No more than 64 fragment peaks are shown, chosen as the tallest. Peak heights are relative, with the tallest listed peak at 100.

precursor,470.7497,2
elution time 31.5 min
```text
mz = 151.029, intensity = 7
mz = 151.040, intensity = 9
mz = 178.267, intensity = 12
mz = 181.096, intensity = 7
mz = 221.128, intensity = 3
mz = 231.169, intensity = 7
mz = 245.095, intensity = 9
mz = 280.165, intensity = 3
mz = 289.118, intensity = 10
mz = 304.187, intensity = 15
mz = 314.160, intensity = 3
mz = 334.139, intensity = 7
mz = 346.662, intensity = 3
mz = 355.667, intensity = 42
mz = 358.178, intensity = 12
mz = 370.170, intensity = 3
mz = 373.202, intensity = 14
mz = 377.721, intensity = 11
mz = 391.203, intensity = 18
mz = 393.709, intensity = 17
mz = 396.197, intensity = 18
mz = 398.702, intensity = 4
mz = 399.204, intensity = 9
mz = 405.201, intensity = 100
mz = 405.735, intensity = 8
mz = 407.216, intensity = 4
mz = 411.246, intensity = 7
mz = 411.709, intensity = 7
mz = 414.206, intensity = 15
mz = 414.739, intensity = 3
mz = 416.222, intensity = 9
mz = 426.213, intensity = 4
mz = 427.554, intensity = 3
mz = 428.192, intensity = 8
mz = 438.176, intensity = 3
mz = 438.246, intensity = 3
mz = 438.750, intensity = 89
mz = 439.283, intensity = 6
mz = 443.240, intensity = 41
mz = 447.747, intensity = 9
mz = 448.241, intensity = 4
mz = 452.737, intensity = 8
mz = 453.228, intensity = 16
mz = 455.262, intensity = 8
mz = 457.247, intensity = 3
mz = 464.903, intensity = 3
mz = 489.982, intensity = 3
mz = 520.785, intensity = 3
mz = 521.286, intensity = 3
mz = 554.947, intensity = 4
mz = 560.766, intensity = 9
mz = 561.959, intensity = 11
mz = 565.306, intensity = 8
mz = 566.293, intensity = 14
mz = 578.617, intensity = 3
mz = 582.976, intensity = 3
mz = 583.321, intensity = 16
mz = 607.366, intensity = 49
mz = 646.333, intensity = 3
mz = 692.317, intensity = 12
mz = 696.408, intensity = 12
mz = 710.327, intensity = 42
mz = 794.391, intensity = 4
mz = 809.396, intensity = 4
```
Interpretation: M(+15.99)PIQSHVI
Chance of being right: 99%
Error: +0.1 ppm; Share of listed intensity explained: 50%; Backbone bonds with an ion: 5 of 7; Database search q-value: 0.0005; Taxon: Homo sapiens; Observed mass: 939.485 Da; Residues the ladder does not order: M1-P2, S5-H6
Ions assigned:
```text
mz = 151.029, intensity = 7, id = ?
mz = 151.040, intensity = 9, id = ?
mz = 178.267, intensity = 12, id = ?
mz = 181.096, intensity = 7, id = b(2)-CH4SO
mz = 221.128, intensity = 3, id = ?
mz = 231.169, intensity = 7, id = y(2)
mz = 245.095, intensity = 9, id = b(2)
mz = 280.165, intensity = 3, id = ?
mz = 289.118, intensity = 10, id = ?
mz = 304.187, intensity = 15, id = ?
mz = 314.160, intensity = 3, id = ?
mz = 334.139, intensity = 7, id = ?
mz = 346.662, intensity = 3, id = b(6)-H2O(2+)
mz = 355.667, intensity = 42, id = b(6)(2+)
mz = 358.178, intensity = 12, id = b(3)
mz = 370.170, intensity = 3, id = ?
mz = 373.202, intensity = 14, id = ?
mz = 377.721, intensity = 11, id = ?
mz = 391.203, intensity = 18, id = ?
mz = 393.709, intensity = 17, id = ?
mz = 396.197, intensity = 18, id = b(7)-H2O(2+)
mz = 398.702, intensity = 4, id = ?
mz = 399.204, intensity = 9, id = ?
mz = 405.201, intensity = 100, id = b(7)(2+)
mz = 405.735, intensity = 8, id = ?
mz = 407.216, intensity = 4, id = ?
mz = 411.246, intensity = 7, id = ?
mz = 411.709, intensity = 7, id = ?
mz = 414.206, intensity = 15, id = ?
mz = 414.739, intensity = 3, id = ?
mz = 416.222, intensity = 9, id = ?
mz = 426.213, intensity = 4, id = ?
mz = 427.554, intensity = 3, id = ?
mz = 428.192, intensity = 8, id = ?
mz = 438.176, intensity = 3, id = ?
mz = 438.246, intensity = 3, id = ?
mz = 438.750, intensity = 89, id = prec-CH4SO(2+)
mz = 439.283, intensity = 6, id = ?
mz = 443.240, intensity = 41, id = ?
mz = 447.747, intensity = 9, id = ?
mz = 448.241, intensity = 4, id = ?
mz = 452.737, intensity = 8, id = ?
mz = 453.228, intensity = 16, id = ?
mz = 455.262, intensity = 8, id = y(4)
mz = 457.247, intensity = 3, id = ?
mz = 464.903, intensity = 3, id = ?
mz = 489.982, intensity = 3, id = ?
mz = 520.785, intensity = 3, id = ?
mz = 521.286, intensity = 3, id = ?
mz = 554.947, intensity = 4, id = ?
mz = 560.766, intensity = 9, id = ?
mz = 561.959, intensity = 11, id = ?
mz = 565.306, intensity = 8, id = y(5)-H2O
mz = 566.293, intensity = 14, id = y(5)-NH3
mz = 578.617, intensity = 3, id = ?
mz = 582.976, intensity = 3, id = ?
mz = 583.321, intensity = 16, id = y(5)
mz = 607.366, intensity = 49, id = ?
mz = 646.333, intensity = 3, id = b(6)-CH4SO
mz = 692.317, intensity = 12, id = b(6)-H2O
mz = 696.408, intensity = 12, id = y(6)
mz = 710.327, intensity = 42, id = b(6)
mz = 794.391, intensity = 4, id = ?
mz = 809.396, intensity = 4, id = b(7)
```

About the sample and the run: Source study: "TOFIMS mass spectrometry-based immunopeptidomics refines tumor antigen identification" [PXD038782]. The sample derives from Homo sapiens. Recorded for this sample: extract: HLA ligand immunoaffinity purification; method: Orbitrap Fusion Lumos DDA. The peptides were analyzed without enzymatic digestion. Ion dissociation was performed by CID.